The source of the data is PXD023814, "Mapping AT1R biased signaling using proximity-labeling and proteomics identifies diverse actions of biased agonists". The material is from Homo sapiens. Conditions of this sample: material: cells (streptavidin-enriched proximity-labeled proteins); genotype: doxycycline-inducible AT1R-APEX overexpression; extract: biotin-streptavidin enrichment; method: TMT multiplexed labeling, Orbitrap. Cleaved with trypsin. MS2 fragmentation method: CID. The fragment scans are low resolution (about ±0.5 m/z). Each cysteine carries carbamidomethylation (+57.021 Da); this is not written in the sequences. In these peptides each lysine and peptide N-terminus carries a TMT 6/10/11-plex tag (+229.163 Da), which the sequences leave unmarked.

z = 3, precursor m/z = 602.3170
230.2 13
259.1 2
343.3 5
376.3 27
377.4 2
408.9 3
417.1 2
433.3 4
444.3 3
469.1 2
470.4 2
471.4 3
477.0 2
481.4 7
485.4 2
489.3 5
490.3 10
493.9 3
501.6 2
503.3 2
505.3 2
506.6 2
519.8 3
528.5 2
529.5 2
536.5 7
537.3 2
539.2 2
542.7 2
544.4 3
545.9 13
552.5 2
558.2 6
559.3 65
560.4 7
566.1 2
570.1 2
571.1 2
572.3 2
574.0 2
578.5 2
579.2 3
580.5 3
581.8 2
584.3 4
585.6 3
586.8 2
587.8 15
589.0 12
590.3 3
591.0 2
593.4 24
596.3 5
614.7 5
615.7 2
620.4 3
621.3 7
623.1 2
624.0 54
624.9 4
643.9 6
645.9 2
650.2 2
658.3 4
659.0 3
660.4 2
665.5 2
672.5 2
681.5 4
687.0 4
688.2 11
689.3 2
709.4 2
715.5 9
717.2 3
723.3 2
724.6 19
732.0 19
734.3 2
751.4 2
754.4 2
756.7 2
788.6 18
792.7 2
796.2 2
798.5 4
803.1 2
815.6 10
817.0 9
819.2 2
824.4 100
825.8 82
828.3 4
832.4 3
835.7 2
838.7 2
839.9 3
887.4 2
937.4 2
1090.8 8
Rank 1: unidentified
Precursor neutral mass: 1803.929 Da